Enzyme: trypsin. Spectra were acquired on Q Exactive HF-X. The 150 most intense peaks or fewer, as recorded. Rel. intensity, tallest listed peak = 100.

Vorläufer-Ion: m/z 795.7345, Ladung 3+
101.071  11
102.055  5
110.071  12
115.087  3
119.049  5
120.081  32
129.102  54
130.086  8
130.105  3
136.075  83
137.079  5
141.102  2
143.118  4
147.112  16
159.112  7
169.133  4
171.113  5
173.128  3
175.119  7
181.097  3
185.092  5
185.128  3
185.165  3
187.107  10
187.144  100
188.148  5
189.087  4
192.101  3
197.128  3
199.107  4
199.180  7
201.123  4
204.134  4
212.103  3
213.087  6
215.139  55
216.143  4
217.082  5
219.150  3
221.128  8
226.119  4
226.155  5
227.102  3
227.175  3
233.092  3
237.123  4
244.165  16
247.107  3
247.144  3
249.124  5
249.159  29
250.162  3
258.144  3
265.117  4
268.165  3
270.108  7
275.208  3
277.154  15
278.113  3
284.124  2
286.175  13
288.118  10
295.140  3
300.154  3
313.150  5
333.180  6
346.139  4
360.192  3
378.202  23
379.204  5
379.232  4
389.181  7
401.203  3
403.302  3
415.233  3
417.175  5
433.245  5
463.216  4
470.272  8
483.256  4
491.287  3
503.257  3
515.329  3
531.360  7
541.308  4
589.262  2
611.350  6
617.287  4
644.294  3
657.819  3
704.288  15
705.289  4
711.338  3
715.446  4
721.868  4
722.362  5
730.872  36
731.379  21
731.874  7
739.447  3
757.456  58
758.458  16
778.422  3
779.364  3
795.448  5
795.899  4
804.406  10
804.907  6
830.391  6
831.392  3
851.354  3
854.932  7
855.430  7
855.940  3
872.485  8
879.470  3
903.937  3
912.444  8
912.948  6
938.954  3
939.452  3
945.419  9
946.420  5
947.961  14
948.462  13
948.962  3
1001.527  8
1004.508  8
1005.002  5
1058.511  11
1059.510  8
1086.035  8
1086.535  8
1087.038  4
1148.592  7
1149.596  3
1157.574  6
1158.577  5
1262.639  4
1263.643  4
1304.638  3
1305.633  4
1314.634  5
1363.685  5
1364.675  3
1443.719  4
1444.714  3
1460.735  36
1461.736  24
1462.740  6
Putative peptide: TLYLADTFPTNFEDPEGAKKK
P(correct): 99%
Modifications: none
Formula: C109H165N25O35
Mass error: -3.5 ppm
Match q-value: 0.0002
Measured neutral mass: 2384.182 Da
Fragment matches:
mz,ion
102.055,immonium E
120.081,immonium F
129.102,y1-H2O
130.086,y1-NH3
130.105,y1-H2O iso1
136.075,immonium Y
137.079,immonium Y iso1
147.112,y1
171.113,PT-CO internal
181.097,PT-H2O internal
185.092,DP-CO internal
185.128,LA internal
187.144,a2
188.148,a2 iso1
189.087,DT-CO internal
197.128,b2-H2O
199.107,PT internal
213.087,DP internal
215.139,b2
216.143,b2 iso1
217.082,DT internal
221.128,TF-CO internal
227.102,PE internal
249.124,TF internal
249.159,LY-CO internal
250.162,LY-CO internal iso1
270.108,ADT-H2O internal
275.208,y2
277.154,LY internal
284.124,PEG internal
288.118,ADT internal
295.140,PTN-H2O internal
300.154,LAD internal
313.150,PTN internal
360.192,b3-H2O
378.202,b3
379.204,b3 iso1
379.232,y7^2
401.203,LADT internal
403.302,y3
463.216,YLAD internal
483.256,PEGAK internal
491.287,b4
531.360,y5
589.262,PTNFE internal
611.350,PEGAKK internal
704.288,PTNFED internal
705.289,PTNFED internal iso1
721.868,y13-H2O^2
722.362,y13-NH3^2
730.872,y13^2
731.379,y13^2 iso1
731.874,y13^2 iso2
739.447,y7-H2O
757.456,y7
758.458,y7 iso1
804.406,y14^2
804.907,y14^2 iso1
854.932,y15^2
855.430,y15^2 iso1
872.485,y8
903.937,y16-NH3^2
912.444,y16^2
912.948,y16^2 iso1
938.954,y17-H2O^2
939.452,y17-H2O^2 iso1
947.961,y17^2
948.462,y17^2 iso1
948.962,y17^2 iso2
1001.527,y9
1004.508,y18^2
1005.002,y18^2 iso1
1086.035,y19^2
1086.535,y19^2 iso1
1087.038,y19^2 iso2
1148.592,y10
1149.596,y10 iso1
1262.639,y11
1263.643,y11 iso1
1363.685,y12
1443.719,y13-NH3
1444.714,y13-NH3 iso1
1460.735,y13
1461.736,y13 iso1
1462.740,y13 iso2